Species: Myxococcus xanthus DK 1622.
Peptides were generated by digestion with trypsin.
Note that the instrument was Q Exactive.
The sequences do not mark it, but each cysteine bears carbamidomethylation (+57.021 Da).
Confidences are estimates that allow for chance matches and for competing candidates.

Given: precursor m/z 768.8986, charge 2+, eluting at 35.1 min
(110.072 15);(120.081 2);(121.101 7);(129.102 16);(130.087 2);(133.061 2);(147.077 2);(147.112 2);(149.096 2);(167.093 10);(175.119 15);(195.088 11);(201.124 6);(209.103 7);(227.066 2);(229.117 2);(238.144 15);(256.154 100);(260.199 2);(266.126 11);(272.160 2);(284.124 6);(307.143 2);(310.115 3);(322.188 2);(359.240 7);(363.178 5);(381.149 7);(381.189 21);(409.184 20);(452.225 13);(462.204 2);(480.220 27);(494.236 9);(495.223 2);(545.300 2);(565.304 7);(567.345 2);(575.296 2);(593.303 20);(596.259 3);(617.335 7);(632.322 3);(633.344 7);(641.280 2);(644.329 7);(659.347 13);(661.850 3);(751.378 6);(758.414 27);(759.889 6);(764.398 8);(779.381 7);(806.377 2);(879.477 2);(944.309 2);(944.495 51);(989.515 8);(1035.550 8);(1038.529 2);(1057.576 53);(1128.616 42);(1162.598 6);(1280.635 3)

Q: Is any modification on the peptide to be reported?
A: Nope.

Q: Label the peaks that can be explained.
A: 175.119 -> y1+; 359.240 -> y3+; 545.300 -> y5+; 659.347 -> y6+; 758.414 -> y7+; 944.495 -> y8+; 1057.576 -> y9+; 1128.616 -> y10+; 633.344 -> y11++; 661.850 -> y12++; 409.184 -> b4+; 480.220 -> b5+; 593.303 -> b6+; 779.381 -> b7+; 462.204 -> b5-H2O+; 575.296 -> b6-H2O+; 381.189 -> b7-H2O++; 452.225 -> a5+; 759.889 -> precursor-H2O++; 167.093 -> int GH-CO; 195.088 -> int GH; 209.103 -> int HA; 266.126 -> int GHA; 310.115 -> int DGH; 322.188 -> int HAL; 381.149 -> int DGHA; 110.072 -> immonium H

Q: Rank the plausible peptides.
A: {"VDGHALWVNGEALR": "99%"}